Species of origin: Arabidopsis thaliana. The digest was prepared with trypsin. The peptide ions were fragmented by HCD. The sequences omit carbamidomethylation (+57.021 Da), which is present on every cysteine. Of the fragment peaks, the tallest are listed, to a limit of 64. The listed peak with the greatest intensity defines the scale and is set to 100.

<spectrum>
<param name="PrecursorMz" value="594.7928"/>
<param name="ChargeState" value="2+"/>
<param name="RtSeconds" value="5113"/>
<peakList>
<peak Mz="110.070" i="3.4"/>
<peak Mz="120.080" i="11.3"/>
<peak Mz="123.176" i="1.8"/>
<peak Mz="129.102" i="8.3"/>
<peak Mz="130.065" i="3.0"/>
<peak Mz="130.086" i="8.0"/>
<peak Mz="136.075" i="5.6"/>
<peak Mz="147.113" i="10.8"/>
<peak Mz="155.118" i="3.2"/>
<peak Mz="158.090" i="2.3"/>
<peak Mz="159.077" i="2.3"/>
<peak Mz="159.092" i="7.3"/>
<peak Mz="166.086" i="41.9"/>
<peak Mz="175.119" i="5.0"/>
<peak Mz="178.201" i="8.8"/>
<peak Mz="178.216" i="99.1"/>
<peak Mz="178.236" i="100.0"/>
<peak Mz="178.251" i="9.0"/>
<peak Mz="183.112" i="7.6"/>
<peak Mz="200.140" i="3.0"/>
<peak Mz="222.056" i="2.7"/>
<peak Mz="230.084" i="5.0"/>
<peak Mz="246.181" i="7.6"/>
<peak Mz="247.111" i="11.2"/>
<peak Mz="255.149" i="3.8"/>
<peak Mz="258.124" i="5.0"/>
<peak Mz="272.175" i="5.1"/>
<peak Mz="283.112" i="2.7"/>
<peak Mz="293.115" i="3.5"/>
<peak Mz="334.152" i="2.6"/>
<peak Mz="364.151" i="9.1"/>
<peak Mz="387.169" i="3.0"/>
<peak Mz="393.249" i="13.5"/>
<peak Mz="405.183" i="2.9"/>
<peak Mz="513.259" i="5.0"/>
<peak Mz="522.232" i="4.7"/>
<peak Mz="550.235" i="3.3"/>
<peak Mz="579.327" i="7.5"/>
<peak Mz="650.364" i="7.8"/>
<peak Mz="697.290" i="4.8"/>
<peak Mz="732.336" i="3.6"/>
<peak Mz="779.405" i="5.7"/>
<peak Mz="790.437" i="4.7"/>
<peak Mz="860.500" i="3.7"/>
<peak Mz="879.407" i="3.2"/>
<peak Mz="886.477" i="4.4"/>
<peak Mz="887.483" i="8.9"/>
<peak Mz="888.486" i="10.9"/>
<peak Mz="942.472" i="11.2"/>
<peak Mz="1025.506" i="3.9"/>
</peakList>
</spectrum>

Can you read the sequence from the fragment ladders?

Precursor record: m/z 594.7928 | charge 2+ | neutral mass 1187.571 Da.

The y series goes from the C-terminus, and its starting value is water plus a proton (19.018):
y1 147.113: +128.095 = K
y2 246.181: +99.068 = V
y3 393.249: +147.068 = F
y4 579.327: +186.078 = W
y5 650.364: +71.037 = A
y6 779.405: +129.041 = E
y7 942.472: +163.067 = Y
Last y ion to whole peptide (MH+): 246.11 = a gap that could be M(+15.99) + V

Partial sequence: (246.11 Da)YEAWFVK.

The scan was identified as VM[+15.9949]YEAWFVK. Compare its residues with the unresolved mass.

246.11 Da is VM[+15.9949], whose residues add up to 246.104.
Calculated mass 1187.569 Da; observed 1187.571 Da.

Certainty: 0.99
Ions assigned: imm. F at 120.080; y1-H2O at 129.102; y1-NH3 at 130.086; imm. Y at 136.075; y1 at 147.113; imm. W at 159.092; b2-CH4SO at 183.112; y2 at 246.181; b2 at 247.111; int. YEA at 364.151; y3 at 393.249; y4 at 579.327; y5 at 650.364; b6-CH4SO at 732.336; y6 at 779.405; b7-CH4SO at 879.407; y7 at 942.472; y8-CH4SO at 1025.506